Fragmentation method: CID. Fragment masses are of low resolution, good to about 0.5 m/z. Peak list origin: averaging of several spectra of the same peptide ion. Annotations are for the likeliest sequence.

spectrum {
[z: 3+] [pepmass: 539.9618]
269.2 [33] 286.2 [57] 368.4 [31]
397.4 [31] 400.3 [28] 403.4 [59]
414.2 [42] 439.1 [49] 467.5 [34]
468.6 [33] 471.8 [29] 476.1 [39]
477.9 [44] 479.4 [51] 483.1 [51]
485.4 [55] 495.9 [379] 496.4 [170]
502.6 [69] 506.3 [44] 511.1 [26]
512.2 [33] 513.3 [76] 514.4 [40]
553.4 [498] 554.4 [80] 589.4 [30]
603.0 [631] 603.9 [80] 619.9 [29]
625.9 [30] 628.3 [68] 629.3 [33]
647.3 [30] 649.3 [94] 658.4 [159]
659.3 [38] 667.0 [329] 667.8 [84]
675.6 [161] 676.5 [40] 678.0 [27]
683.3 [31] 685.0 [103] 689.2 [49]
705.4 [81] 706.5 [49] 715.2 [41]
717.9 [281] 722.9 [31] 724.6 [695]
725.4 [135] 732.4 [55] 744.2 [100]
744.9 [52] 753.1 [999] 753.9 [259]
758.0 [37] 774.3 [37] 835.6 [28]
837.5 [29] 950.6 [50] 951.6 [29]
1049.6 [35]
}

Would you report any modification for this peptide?
Modifications to report: none.

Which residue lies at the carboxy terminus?
H (histidine).

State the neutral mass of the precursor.
Mass (neutral) 1616.864 Da, computed as (m/z − 1.00728) × 3.

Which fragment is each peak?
[(269.2, "y(2) +IH"), (649.3, "y(6)"), (403.4, "y(7)(2+) +R"), (467.5, "y(8)(2+) +Q"), (495.9, "y(9)(2+) +G"), (553.4, "y(10)(2+) +D"), (603.0, "y(11)(2+) +V"), (667.0, "y(12)(2+) +Q"), (724.6, "y(13)(2+) +D"), (753.1, "y(14)(2+) +G"), (286.2, "b(3) +LGD"), (414.2, "b(4) +Q"), (513.3, "b(5) +V"), (628.3, "b(6) +D"), (625.9, "b(12)(2+)"), (675.6, "b(13)(2+) +V"), (744.2, "y(14)-H2O(2+) or y(14)-NH3(2+)"), (629.3, "b(6) 13C")]

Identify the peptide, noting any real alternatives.
LGDQVDGQRPLAVIH [99%]

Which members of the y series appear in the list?
y2, y6, y7, y8, y9, y10, y11, y12, y13 and y14.

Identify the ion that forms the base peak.
mz=753.1; ion=y(14)(2+); description=the last 14 residues (GDQVDGQRPLAVIH), charge 2+

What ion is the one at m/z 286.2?
The peak at m/z 286.2 belongs to b(3), i.e. the first 3 residues (LGD), charge 1+.